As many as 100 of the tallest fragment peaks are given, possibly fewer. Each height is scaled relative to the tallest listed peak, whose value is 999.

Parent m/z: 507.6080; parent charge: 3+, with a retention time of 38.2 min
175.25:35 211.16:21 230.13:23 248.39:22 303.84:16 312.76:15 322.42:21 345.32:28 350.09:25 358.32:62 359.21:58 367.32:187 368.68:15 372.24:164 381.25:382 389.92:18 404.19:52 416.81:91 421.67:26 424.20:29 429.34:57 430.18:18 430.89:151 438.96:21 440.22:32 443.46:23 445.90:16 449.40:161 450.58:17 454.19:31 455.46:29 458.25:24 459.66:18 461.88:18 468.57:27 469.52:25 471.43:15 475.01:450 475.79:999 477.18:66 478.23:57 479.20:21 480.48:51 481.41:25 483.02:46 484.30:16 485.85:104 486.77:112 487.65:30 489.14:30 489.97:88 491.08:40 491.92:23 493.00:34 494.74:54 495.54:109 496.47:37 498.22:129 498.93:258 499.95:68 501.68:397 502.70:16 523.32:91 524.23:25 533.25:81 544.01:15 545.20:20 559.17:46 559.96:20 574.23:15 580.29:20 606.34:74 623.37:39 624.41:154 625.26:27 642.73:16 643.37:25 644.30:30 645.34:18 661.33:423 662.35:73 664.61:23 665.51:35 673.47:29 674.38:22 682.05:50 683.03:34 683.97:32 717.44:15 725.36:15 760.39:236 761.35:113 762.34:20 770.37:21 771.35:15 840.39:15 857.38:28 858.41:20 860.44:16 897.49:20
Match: (+229.16)-HGVTHVQEQTR
Conf.: high
Modifications: a TMT 6/10/11-plex tag on the N-terminus
Chemical formula: C61[13C]4H106N21[15N]O20
Share of listed intensity explained: 33%
Observed mass: 1519.802 Da
Peptide ends: one end was not made by the enzyme
Fragment matches:
* 367.32 = b1
* 404.19 = y3
* 424.20 = b2
* 430.89 = b6++
* 449.40 = y7++
* 485.85 = b7-H2O++
* 494.74 = b7++
* 501.68 = prec-H2O+++
* 523.32 = b3
* 524.23 = b3 isotope
* 533.25 = y4
* 606.34 = b4-H2O
* 623.37 = b9++
* 624.41 = b4
* 625.26 = b4 isotope
* 661.33 = y5
* 662.35 = y5 isotope
* 760.39 = y6
* 897.49 = y7

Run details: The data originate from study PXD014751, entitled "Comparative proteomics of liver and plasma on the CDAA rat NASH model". Taxon: Rattus norvegicus. Conditions of this sample: strain: Han Wistar (RjHan:WI); time: 12 weeks on diet; diet: CDAA and CSAA animals mixed in one TMT plex. For digestion, trypsin was used. Fragmentation: CID; instrument: Orbitrap Fusion Lumos. Fragment tolerance: 0.5 m/z.